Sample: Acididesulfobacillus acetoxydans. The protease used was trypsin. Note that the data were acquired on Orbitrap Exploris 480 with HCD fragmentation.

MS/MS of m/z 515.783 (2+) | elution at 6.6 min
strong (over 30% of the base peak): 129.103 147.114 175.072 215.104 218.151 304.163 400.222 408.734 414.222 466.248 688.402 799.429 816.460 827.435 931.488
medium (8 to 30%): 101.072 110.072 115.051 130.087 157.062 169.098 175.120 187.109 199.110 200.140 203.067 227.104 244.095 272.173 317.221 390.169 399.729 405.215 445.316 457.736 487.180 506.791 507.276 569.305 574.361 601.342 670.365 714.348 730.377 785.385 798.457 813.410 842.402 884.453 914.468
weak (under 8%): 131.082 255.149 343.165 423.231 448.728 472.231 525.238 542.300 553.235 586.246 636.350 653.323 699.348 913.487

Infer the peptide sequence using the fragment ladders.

Neutral mass 1029.551 Da (precursor m/z 515.783, 2+).

y series read C-terminus first; origin at water plus a proton (19.018):
y1 147.114: +128.096 = K
y2 218.151: +71.037 = A
y3 317.221: +99.070 = V
y4 445.316: +128.095 = K
y5 574.361: +129.045 = E
y6 688.402: +114.041 = N
y7 816.460: +128.058 = Q
y8 931.488: +115.028 = D
Subtracting the last y ion from MH+: 99.07 = V

Beginning at a proton (1.007), read the b ions from the N-terminus:
b2 215.104: +214.097 = a mass that would fit D + V
b3 343.165: +128.061 = Q
b5 586.246: +243.081 = a mass that would fit D + Q, or E + N, or G + W
b6 714.348: +128.102 = K
b7 813.410: +99.062 = V
b8 884.453: +71.043 = A
Delta mass, final b ion to full peptide (MH+ minus water): 128.10 = K

VDQNEKVAK matches; calculated mass 1029.545 Da.

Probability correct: 0.99
Assigned peaks: imm(Q) = 101.072, y1-H2O = 129.103, y1-NH3 = 130.087, y1 = 147.114, a2 = 187.109, y2-H2O = 200.140, b2 = 215.104, y2 = 218.151, int. DQ = 244.095, y3 = 317.221, b3 = 343.165, y7-H2O^2+ = 399.729, y7-NH3^2+ = 400.222, y7^2+ = 408.734, y4 = 445.316, y8-NH3^2+ = 457.736, y8^2+ = 466.248, int. DQNE = 487.180, y5 = 574.361, b5 = 586.246, y6 = 688.402, b6 = 714.348, y7-H2O = 798.457, y7-NH3 = 799.429, b7 = 813.410, y7 = 816.460, b8 = 884.453, y8-H2O = 913.487, y8-NH3 = 914.468, y8 = 931.488